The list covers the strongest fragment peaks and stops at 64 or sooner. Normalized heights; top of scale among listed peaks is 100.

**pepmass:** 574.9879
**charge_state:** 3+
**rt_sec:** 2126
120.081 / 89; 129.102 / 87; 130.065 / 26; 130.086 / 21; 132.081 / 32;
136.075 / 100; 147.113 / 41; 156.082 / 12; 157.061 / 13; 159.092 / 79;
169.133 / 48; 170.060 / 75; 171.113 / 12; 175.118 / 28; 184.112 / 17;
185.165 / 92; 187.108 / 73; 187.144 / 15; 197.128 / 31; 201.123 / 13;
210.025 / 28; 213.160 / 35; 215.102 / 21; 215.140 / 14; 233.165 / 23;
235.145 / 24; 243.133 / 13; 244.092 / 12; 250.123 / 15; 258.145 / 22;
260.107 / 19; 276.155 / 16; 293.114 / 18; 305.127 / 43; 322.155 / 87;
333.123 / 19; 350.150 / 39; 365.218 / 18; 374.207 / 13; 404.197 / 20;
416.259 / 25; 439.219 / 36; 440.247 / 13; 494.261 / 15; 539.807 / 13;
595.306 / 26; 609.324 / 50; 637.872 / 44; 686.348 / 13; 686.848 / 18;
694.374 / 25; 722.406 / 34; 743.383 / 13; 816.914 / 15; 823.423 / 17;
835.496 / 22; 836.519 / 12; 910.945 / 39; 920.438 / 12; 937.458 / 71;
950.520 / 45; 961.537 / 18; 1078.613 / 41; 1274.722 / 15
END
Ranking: {"WYVPVKDLLGIYEK": "very strong, 99%"}
Monoisotopic mass: 1721.9392 Da
Precursor error: +1.5 ppm
Matched intensity: 39%
Backbone bonds with an ion: 10 of 13
Protein match: Phosphatidylinositol-glycan-specific phospholipase D (GPLD1, P80108)
Position in protein: 182-195
Organism: Homo sapiens
Neutral mass: 1721.942 Da
Residues whose order the peaks leave open: W1-Y2, P4-V5, G10-I11
Ion assignments: y1-H2O+ (129.102); y1-NH3+ (130.086); imm Y (136.075); y1+ (147.113); imm W (159.092); y2-H2O+ (258.145); y2+ (276.155); a2+ (322.155); b2+ (350.150); y3+ (439.219); internal-PVKD (440.247); y9++ (539.807); y5+ (609.324); y11++ (637.872); y6+ (722.406); y7+ (835.496); y8+ (950.520); y9+ (1078.613)

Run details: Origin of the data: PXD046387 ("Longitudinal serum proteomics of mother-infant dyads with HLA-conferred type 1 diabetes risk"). Derived from Homo sapiens. Peptides were generated by digestion with trypsin. Note that the data were acquired on Q Exactive HF with HCD fragmentation.